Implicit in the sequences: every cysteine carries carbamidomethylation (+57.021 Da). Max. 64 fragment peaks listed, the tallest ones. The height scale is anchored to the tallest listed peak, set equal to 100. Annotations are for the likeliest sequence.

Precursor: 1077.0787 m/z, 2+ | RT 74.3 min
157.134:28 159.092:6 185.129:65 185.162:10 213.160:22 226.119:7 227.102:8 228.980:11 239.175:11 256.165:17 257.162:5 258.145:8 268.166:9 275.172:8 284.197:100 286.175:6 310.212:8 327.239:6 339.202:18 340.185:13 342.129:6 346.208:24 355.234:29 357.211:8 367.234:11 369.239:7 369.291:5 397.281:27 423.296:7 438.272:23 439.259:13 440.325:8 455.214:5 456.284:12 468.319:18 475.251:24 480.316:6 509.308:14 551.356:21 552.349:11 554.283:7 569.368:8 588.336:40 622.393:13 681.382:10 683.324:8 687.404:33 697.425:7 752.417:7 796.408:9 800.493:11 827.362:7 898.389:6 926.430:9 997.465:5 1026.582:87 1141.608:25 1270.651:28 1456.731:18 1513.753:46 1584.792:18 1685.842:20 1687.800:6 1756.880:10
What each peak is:
| m/z | ion |
|---|---|
| 275.172 | y2 +QK |
| 346.208 | y3 +A |
| 475.251 | y4 +E |
| 588.336 | y5 +L |
| 687.404 | y6 +V |
| 800.493 | y7 +I |
| 1026.582 | y9 +PE |
| 1141.608 | y10 +D |
| 1270.651 | y11 +E |
| 1456.731 | y12 +W |
| 1513.753 | y13 +G |
| 1584.792 | y14 +A |
| 1685.842 | y15 +T |
| 1756.880 | y16 +A |
| 185.129 | b2 +AI |
| 284.197 | b3 +V |
| 397.281 | b4 +L |
| 468.319 | b5 +A |
| 569.368 | b6 +T |
| 697.425 | b8 +AG |
| 257.162 | y2-H2O |
| 258.145 | y2-NH3 |
| 551.356 | b6-H2O |
| 622.393 | b7-H2O |
| 157.134 | a2 |
| 440.325 | a5 |
| 213.160 | internal IV |
| 227.102 | internal PE |
| 268.166 | internal LAT-H2O |
| 286.175 | internal LAT |
| 340.185 | internal PEI |
| 342.129 | internal EDP |
| 357.211 | internal LATA |
| 439.259 | internal PEIV |
| 455.214 | internal DPEI |
| 681.382 | internal PEIVLE |
| 159.092 | Imm-W |
Proposed peptide: AIVLATAGWEDPEIVLEAQK (near certain)
Modified residues: none
Theoretical neutral mass: 2152.1416 Da
Precursor mass error: +0.6 ppm
Matched intensity: 75%
Backbone bonds with an ion: 16 of 19
Residues whose order the peaks leave open: A1-I2, P12-E13, Q19-K20

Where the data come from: The sample: organism: Metallosphaera javensis; material: whole cells; treatment: none (host monoculture). Protease for the digest: trypsin. Setup: Orbitrap Exploris 480, HCD.